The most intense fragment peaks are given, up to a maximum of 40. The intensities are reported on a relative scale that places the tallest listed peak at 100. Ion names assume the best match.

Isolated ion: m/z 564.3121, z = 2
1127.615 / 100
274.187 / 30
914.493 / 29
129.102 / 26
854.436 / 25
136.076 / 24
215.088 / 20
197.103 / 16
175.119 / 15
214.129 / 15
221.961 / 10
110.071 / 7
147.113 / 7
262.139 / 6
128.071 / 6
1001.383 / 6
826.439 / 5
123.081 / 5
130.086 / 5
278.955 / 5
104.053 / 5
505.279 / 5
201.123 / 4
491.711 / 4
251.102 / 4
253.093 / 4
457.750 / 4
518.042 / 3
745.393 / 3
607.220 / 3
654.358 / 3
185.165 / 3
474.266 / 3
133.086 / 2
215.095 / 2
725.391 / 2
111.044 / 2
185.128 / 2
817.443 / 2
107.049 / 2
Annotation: 175.12 y1 +R, 274.19 y2 +V, 474.27 y4 +AE, 817.44 y7 +TIE, 914.49 y8 +P, 457.75 y8 2+, 214.13 b2 +GR, 654.36 b6, 725.39 b7 +A, 854.44 b8 +E, 197.10 b2-NH3, 826.44 a8, 1127.62 precursor
Candidate: GRPTIEAEVR (0.99)
Modified residues: none | Chemical formula: C47H82N16O16 | Calculated mass: 1126.6095 Da | Explained intensity: 59% | Bond coverage: 6 of 9 | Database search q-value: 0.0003 | Order taken from the database: G1-R2, T4-E6

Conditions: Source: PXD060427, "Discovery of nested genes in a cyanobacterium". The specimen is from Synechocystis sp. PCC 6803. Conditions of this sample: strain: PCC 6803; material: cells; genotype: wild type with plasmid pVZ322S expressing Slr1079-3xFLAG; treatment: bait: Slr1079-3xFLAG; time: 24 h after rhamnose induction; medium: CD medium (high-density cultivation); extract: anti-FLAG co-immunoprecipitation eluate. Enzymatic digestion was performed using trypsin. These spectra were measured on Q Exactive HF. These are deconvoluted peaks, so an ion of higher charge, the precursor included, can appear at its 1+ m/z.